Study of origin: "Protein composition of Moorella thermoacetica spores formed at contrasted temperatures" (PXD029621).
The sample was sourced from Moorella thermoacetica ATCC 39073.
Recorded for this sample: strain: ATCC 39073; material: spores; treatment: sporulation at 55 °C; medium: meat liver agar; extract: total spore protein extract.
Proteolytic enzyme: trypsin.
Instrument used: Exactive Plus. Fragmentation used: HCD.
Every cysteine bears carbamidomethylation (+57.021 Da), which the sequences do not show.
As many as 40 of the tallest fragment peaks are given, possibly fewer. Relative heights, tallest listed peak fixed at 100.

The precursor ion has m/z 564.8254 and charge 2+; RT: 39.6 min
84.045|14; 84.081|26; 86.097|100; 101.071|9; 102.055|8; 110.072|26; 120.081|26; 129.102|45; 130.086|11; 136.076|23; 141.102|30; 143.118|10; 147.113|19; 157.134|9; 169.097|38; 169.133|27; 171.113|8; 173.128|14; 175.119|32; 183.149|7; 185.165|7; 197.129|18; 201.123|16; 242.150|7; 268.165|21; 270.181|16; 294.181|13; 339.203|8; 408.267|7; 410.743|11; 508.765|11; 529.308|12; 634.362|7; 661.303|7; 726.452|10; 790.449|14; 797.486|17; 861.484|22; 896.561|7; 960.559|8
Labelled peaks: immonium K-NH3 84.081; immonium L/I 86.097; y1-H2O 129.102; y1-NH3 130.086; a2 141.102; internal VA-CO 143.118; y1 147.113; b2 169.097; internal PV-CO 169.133; internal VA 171.113; internal PV 197.129; b3 268.165; internal GLV 270.181; b4 339.203; y11++ 529.308; y6 634.362; y8-CH4SO 726.452; y8 790.449; y9-CH4SO 797.486; y9 861.484; y10-CH4SO 896.561; y10 960.559
Call: APVAGVAM(+15.99)GLVK
Confidence: very strong, 99%
Elemental formula: C50H89N13O14S
Intensity explained: 66%
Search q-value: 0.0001
Observed mass: 1127.636 Da
Order taken from the database: G5-V6, A7-V11